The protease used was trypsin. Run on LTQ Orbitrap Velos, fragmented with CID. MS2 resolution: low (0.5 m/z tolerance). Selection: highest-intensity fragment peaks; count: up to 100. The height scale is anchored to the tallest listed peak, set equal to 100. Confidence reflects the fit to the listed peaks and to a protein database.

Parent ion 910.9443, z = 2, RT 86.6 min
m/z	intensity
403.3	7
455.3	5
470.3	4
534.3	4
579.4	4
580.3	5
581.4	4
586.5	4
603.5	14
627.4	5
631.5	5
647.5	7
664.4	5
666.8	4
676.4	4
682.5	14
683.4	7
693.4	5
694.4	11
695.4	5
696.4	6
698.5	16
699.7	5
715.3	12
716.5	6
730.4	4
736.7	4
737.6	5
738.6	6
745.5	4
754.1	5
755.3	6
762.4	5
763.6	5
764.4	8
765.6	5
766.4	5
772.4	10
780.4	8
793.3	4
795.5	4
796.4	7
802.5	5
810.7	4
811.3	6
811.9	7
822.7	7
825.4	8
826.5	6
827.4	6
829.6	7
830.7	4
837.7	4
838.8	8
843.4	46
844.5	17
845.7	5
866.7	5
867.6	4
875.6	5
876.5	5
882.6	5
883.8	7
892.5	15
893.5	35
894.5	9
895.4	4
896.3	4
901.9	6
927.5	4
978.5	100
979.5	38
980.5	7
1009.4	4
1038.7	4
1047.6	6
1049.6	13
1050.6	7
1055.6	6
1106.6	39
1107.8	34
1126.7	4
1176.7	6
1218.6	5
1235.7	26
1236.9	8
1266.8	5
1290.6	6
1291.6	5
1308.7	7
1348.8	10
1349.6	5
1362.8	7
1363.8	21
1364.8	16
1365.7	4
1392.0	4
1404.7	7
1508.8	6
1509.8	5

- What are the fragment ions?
  455.3  b4-H2O
603.5  y4
698.5  b6-NH3
715.3  b6
716.5  b6 M+1
766.4  y5
772.4  b7
825.4  b8-H2O
843.4  b8
844.5  b8 M+1
978.5  y7
979.5  y7 M+1
1049.6  y8
1050.6  y8 M+1
1055.6  b10
1106.6  y9
1235.7  y10
1348.8  y11
1349.6  y11 M+1
1404.7  b12
1508.8  y12
1509.8  y12 M+1

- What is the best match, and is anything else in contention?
  AQIC(cam)LEGAPDYWELR (confidence 0.90)